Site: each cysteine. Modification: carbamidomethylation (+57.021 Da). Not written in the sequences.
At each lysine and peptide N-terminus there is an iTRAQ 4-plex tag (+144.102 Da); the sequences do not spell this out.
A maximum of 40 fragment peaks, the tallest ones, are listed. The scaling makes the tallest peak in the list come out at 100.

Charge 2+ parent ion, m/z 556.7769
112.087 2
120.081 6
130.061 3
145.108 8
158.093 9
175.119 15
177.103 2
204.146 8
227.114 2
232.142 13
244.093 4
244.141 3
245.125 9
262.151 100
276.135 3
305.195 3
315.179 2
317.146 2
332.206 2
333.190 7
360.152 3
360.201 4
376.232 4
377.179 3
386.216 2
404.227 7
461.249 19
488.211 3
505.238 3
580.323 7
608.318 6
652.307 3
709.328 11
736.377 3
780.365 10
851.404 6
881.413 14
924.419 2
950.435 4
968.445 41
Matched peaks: y2 = 262.151, b4 = 461.249, y1 = 175.119, y8 = 881.413, b1 = 232.142, y6 = 709.328, y7 = 780.365, y2-NH3 = 245.125, y1-NH3 = 158.093, a1 = 204.146, whole tag = 145.108, b3 = 404.227, a5 = 580.323, b2 = 333.190, imm F = 120.081, b5 = 608.318, b7 = 851.404, a3 = 376.232, internal QD = 244.093, y3 = 377.179, internal FQ = 276.135, y2-H2O = 244.141, y4-NH3 = 488.211, y3-NH3 = 360.152, b6 = 736.377, y4 = 505.238, a2 = 305.195, y5 = 652.307, b2-H2O = 315.179, b3-H2O = 386.216, imm R-NH3 = 112.087
Best candidate: STAGFQDSR
Estimated probability: 99%
Modified residues: only the fixed ones
Theoretical neutral mass: 1111.5380 Da
Error: +1.1 ppm
Matched intensity: 82%
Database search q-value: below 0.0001
Protein: A-kinase anchor protein 3 (Akap3, O88987)
Protein positions: 52-60
Species: Mus musculus
Precursor neutral mass: 1111.539 Da

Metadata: The biological material was derived from Mus musculus. Sample conditions: material: sperm; itraq mix: Cmtm4 knockout and wild type. Protease for the digest: trypsin. MS instrument: Q Exactive.